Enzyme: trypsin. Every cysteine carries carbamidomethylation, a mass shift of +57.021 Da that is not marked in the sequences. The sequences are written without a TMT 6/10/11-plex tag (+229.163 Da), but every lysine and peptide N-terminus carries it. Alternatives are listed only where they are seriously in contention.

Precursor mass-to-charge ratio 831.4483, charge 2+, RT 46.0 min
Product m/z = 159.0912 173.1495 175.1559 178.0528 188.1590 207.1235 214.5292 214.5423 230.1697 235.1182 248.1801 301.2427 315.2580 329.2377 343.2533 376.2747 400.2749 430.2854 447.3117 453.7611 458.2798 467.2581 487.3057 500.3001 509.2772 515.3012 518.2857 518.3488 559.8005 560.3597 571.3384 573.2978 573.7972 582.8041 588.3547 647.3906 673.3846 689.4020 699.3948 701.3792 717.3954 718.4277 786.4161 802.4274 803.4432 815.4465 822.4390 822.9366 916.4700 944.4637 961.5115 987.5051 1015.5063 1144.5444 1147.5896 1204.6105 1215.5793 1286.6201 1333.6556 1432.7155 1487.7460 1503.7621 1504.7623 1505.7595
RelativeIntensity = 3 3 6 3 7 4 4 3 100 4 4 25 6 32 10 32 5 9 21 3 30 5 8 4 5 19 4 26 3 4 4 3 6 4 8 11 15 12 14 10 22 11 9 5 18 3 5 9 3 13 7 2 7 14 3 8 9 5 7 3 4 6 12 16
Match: VEGWENAEAAK
Assignment confidence: 0.99
Mods: only the fixed ones
Formula: C68[13C]8H118N16[15N]2O23
Calculated monoisotopic mass: 1660.8826 Da
Intensity explained: 66%
Bonds covered: 9 of 10
Observed mass: 1660.882 Da
Fragment ions: 376.2747 y(1), 447.3117 y(2), 518.3488 y(3), 647.3906 y(4), 718.4277 y(5), 961.5115 y(7), 1147.5896 y(8), 1204.6105 y(9), 1333.6556 y(10), 329.2377 b(1), 458.2798 b(2), 515.3012 b(3), 701.3792 b(4), 944.4637 b(6), 1015.5063 b(7), 1144.5444 b(8), 1215.5793 b(9), 1286.6201 b(10), 815.4465 y(6)-NH3, 301.2427 a(1), 430.2854 a(2), 487.3057 a(3), 673.3846 a(4), 916.4700 a(6), 987.5051 a(7), 822.4390 parent-H2O^2, 822.9366 parent-NH3^2, 159.0912 W immonium, 230.1697 tag ion